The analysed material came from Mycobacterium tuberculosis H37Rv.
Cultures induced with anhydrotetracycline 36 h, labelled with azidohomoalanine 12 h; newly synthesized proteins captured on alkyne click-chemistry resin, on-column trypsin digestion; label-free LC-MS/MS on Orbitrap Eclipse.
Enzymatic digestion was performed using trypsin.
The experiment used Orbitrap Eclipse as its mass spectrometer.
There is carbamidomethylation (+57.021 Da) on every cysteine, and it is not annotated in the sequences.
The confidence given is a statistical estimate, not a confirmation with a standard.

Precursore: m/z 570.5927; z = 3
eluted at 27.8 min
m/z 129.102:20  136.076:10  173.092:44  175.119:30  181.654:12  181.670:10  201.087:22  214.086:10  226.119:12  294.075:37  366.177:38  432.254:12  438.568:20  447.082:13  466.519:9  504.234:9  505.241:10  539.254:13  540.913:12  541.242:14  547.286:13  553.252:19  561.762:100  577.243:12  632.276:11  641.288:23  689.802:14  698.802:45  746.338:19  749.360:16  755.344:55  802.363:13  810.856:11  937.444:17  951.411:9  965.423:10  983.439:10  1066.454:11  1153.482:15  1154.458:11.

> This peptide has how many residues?
Length: 14 residues.

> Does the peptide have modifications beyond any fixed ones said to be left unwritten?
Yes (oxidation on W10).

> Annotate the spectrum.
432.254: y3, 547.286: y4, 749.360: y5, 951.411: y7, 1066.454: y8, 1153.482: y9, 577.243: y9^2+, 641.288: y10^2+, 698.802: y11^2+, 755.344: y12^2+, 201.087: b2, 129.102: y1-H2O, 366.177: y5-H2O^2+, 632.276: y10-H2O^2+, 689.802: y11-H2O^2+, 746.338: y12-H2O^2+, 810.856: y13-H2O^2+, 173.092: a2

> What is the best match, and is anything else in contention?
AEIDKSDSDW(+15.99)DREK
Reliability: probable, 90%

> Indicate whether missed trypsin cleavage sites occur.
The chain stayed uncut after K5 and R12, which makes 2.